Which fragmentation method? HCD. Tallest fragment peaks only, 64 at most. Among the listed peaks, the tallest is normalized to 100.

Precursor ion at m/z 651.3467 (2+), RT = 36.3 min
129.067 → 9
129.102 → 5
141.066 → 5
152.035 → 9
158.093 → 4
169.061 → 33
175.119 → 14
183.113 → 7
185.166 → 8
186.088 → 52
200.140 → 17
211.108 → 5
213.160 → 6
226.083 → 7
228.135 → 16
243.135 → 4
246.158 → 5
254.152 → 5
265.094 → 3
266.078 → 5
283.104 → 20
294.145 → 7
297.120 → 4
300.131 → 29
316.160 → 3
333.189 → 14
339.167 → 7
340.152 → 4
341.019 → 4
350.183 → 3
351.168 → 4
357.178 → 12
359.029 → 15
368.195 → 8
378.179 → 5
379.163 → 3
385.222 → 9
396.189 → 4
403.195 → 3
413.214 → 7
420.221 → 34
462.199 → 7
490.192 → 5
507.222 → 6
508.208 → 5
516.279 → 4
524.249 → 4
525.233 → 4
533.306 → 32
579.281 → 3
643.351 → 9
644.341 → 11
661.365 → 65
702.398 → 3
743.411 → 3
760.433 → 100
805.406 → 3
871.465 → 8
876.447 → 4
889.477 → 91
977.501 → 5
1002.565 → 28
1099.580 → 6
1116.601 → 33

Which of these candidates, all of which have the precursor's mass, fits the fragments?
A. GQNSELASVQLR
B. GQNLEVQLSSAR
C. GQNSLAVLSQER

GQNLEVQLSSAR, option B. A count of matched b and y ions gives 5 for A, 13 for B and 5 for C.

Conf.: 0.99
Peak assignments:
- 760.433: y7+
- 889.477: y8+
- 661.365: y6+
- 186.088: b2+
- 420.221: y4+
- 169.061: b2-NH3+
- 1116.601: y10+
- 533.306: y5+
- 300.131: b3+
- 1002.565: y9+
- 283.104: b3-NH3+
- 200.140: internal NL-CO
- 228.135: internal NL
- 333.189: y3+
- 175.119: y1+
- 357.178: internal NLE
- 644.341: y6-NH3+
- 385.222: a4+
- 643.351: y6-H2O+
- 871.465: y8-H2O+
- 339.167: internal NLE-H2O
- 413.214: b4+
- 1099.580: y10-NH3+
- 246.158: y2+
- 396.189: b4-NH3+
- 158.093: a2+
- 524.249: b5-H2O+
- 525.233: b5-NH3+
- 243.135: internal LE
- 516.279: y5-NH3+
- 743.411: y7-NH3+
- 403.195: y4-NH3+
- 316.160: y3-NH3+